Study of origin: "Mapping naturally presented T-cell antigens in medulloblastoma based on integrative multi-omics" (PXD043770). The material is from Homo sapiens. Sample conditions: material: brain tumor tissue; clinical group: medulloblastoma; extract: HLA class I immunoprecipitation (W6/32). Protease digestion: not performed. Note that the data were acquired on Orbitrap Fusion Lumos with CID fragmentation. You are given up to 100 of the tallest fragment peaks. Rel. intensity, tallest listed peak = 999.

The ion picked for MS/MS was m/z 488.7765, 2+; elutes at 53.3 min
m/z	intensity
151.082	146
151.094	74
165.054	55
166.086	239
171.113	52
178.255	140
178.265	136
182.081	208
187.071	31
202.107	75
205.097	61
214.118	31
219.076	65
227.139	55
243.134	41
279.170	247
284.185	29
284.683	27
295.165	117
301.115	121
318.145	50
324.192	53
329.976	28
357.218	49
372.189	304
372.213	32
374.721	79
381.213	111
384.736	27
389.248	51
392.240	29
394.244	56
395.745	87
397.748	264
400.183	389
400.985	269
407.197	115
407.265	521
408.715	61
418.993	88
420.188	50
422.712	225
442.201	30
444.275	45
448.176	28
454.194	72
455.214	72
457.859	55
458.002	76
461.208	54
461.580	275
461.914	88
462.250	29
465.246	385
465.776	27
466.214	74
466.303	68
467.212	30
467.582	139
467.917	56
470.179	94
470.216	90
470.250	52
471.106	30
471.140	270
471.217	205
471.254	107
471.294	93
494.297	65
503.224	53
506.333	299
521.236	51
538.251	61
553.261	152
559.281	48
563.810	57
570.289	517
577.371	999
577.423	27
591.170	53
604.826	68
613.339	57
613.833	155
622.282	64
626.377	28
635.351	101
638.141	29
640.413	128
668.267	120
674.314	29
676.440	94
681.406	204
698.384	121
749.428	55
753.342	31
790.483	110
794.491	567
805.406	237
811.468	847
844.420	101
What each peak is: y1 at 166.086, b2 at 187.071, y2 at 279.170, b3 at 301.115, a4 at 372.189, y7 2+ at 395.745, b4 at 400.183, y3 at 407.265, b5-NH3 at 454.194, b5 at 471.217, y4 at 506.333, b6-NH3 at 553.261, b6 at 570.289, y5 at 577.371, y6 at 676.440, b7 at 698.384, y7 at 790.483, b8 at 811.468
Best candidate: GENVAVKIF (secure, 99%)
Modified residues: none; Formula: C45H73N11O13; Theoretical neutral mass: 975.5389 Da; Precursor error: -0.5 ppm; From protein: Activin receptor type-1 (ACVR1, Q04771); Observed mass: 975.538 Da; Order not shown by the fragments: G1-E2